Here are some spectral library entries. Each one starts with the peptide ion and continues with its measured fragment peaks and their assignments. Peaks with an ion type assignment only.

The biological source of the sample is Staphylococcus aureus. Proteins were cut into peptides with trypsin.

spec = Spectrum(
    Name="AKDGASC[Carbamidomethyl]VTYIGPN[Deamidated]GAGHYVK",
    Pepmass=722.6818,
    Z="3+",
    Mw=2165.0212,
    msms=[
    (185.092, 0.040, "internal-PN[Deamidated]-CO"),
    (200.139, 0.102, "b2+"),
    (213.087, 0.041, "internal-PN[Deamidated]"),
    (237.123, 0.064, "internal-TY-CO"),
    (246.180, 0.083, "y2+"),
    (265.116, 0.060, "internal-TY"),
    (270.108, 0.052, "internal-GPN[Deamidated]"),
    (409.243, 0.041, "y3+"),
    (436.698, 0.092, "b9-H2O++"),
    (445.707, 0.060, "b9++"),
    (472.237, 0.274, "y9++"),
    (500.747, 0.286, "y10++"),
    (513.238, 0.063, "b6-NH3+"),
    (518.228, 0.042, "b10-H2O++"),
    (530.256, 0.043, "b6+"),
    (546.299, 0.049, "y4+"),
    (557.284, 0.077, "y11++"),
    (603.318, 0.101, "y5+"),
    (674.362, 0.067, "y6+"),
    (689.344, 0.044, "y13++"),
    (690.279, 0.061, "b7+"),
    (731.388, 0.350, "y7+"),
    (789.352, 0.120, "b8+"),
    (846.410, 0.250, "y8+"),
    (872.392, 0.186, "b9-H2O+"),
    (890.401, 0.232, "b9+"),
    (926.446, 0.048, "y18++"),
    (943.467, 0.501, "y9+"),
    (1000.488, 1.000, "y10+"),
    (1035.447, 0.089, "b10-H2O+"),
    (1053.462, 0.364, "b10+"),
    (1113.568, 0.190, "y11+"),
    (1166.542, 0.124, "b11+"),
    (1223.558, 0.085, "b12+"),
    (1276.629, 0.078, "y12+"),
    (1377.668, 0.049, "y13+")
]
)
Match probability: 0.99